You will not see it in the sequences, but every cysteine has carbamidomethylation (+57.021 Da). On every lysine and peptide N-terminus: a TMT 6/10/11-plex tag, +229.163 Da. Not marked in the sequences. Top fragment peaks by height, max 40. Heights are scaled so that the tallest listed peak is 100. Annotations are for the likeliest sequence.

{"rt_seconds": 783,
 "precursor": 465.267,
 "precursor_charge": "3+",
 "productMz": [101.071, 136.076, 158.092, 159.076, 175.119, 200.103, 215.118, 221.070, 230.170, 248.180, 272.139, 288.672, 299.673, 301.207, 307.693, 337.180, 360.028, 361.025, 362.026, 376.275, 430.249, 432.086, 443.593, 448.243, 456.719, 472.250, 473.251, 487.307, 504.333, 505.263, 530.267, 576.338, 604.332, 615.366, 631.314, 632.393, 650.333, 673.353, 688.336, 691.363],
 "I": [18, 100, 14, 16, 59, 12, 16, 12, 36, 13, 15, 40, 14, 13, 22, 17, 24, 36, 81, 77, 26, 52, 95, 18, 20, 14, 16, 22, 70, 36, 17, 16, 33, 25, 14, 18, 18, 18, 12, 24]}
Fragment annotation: 376.275 is y1+; 504.333 is y2+; 632.393 is y3+; 301.207 is b1+; 448.243 is b2+; 505.263 is b3+; 604.332 is b4+; 691.363 is b5+; 487.307 is y2-NH3+; 615.366 is y3-NH3+; 673.353 is b5-H2O+; 576.338 is a4+; 101.071 is immonium Q; 230.170 is intact tag
Putative peptide: AM(ox)GVSAQQK [confident]
Mods: oxidation on M2 | Chemical formula: C53[13C]8H106N14[15N]2O18S | Monoisotopic mass: 1392.7801 Da | Bond coverage: 8 of 8 | Neutral mass: 1392.779 Da

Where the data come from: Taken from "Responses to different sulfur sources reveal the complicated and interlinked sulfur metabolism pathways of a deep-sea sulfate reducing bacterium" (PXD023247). The sample under study is from Oceanidesulfovibrio marinus. Experimental condition: run type: fraction series; strain: CS1; material: cells. The sample was digested using trypsin. MS2 spectra: HCD, acquired on Q Exactive Plus.